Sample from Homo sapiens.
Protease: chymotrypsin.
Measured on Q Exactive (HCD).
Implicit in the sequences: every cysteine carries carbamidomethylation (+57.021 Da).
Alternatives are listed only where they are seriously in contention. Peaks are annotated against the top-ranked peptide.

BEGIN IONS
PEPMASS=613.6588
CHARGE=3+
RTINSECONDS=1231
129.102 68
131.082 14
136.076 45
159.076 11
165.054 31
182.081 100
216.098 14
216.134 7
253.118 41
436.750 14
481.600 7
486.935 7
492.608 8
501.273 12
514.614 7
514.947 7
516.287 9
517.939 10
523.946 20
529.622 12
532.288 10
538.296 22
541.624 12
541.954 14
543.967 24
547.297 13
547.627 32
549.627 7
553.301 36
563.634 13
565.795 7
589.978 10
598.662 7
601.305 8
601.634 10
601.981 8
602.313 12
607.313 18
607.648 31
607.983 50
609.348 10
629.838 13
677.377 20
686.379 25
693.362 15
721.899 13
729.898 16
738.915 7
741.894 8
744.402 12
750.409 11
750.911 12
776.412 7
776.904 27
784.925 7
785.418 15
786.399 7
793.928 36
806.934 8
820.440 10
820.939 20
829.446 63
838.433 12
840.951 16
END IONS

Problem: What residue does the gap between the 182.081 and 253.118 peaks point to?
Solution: The gap comes to 71.037. The residue that fits is alanine (A), residue mass 71.037.

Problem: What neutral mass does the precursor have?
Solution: The calculation (m/z − 1.00728) × 3 returns 1837.955 Da.

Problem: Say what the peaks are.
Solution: {"131.082": "a2+", "136.076": "immonium Y", "159.076": "b2+", "182.081": "y1+", "216.098": "int(SQ)", "216.134": "int(SK)", "253.118": "y2+", "436.750": "b8++", "501.273": "b9++", "565.795": "b10++", "589.978": "y15+++", "607.648": "prec-H2O+++", "607.983": "prec-NH3+++", "629.838": "b11++", "677.377": "b12-H2O++", "686.379": "b12++", "729.898": "b13++", "744.402": "b7+", "776.904": "y13++", "784.925": "b14-H2O++", "785.418": "b14-NH3++", "793.928": "b14++", "820.440": "b15-H2O++", "820.939": "b15-NH3++", "829.446": "b15++", "838.433": "y7+", "840.951": "y14++"}

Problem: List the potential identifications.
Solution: ASKARTEKEEKLSQAY (confidence 99%)